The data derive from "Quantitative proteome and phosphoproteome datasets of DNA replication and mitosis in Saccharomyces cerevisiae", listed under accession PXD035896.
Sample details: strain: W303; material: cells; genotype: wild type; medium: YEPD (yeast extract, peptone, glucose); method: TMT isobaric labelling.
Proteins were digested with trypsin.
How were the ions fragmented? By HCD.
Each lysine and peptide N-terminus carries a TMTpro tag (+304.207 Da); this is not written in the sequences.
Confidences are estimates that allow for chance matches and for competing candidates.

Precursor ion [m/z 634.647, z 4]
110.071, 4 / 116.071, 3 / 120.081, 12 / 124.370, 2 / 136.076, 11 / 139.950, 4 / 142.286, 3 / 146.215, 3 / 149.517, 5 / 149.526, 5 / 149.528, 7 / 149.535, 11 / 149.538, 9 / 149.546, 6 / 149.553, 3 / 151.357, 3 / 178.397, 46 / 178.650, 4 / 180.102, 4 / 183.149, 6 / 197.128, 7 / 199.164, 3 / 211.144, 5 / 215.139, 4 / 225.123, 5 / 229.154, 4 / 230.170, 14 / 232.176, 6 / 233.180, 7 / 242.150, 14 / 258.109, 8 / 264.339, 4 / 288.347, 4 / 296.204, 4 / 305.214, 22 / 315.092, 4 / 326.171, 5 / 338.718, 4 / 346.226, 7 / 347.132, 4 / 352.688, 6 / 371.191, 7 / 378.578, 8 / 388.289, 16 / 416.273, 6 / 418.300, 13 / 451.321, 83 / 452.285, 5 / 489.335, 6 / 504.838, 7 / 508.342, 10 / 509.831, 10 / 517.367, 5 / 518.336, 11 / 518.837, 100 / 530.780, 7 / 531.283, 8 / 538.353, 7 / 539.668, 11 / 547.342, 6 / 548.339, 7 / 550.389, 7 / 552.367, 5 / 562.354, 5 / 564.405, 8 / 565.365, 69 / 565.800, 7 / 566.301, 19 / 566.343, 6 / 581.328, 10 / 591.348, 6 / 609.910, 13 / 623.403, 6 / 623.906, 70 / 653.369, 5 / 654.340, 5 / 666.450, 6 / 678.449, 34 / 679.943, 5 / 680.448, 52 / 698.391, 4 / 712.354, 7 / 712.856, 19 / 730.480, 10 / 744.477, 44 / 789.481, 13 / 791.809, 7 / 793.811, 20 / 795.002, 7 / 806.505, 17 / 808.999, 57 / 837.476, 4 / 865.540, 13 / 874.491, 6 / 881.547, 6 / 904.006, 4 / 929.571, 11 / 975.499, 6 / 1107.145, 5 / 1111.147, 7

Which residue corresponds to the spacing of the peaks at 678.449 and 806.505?
Difference 128.056, in line with glutamine (Q) (residue mass 128.059).

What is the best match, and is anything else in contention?
#1 IEGKPLLQELQLNK	confident

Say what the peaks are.
518.837: b4++, 451.321: y1, 623.906: b6++, 565.365: y2, 808.999: b9++, 680.448: b7++, 744.477: b8++, 678.449: y3, 305.214: whole tag, 806.505: y4, 242.150: LQ internal, 418.300: b1, 789.481: y4-NH3, 865.540: b10++, 929.571: b11++, 581.328: PLLQE internal, 509.831: b4-H2O++, 258.109: QE internal, 548.339: y2-NH3, 371.191: LQE internal, 547.342: b2, 183.149: PL-CO internal, 211.144: PL internal, 452.285: PLLQ internal

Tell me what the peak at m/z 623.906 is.
The ion b6++ accounts for m/z 623.906: the first 6 residues (IEGKPL), charge 2+.

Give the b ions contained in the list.
b1, b2, b4, b6, b7, b8, b9, b10 and b11.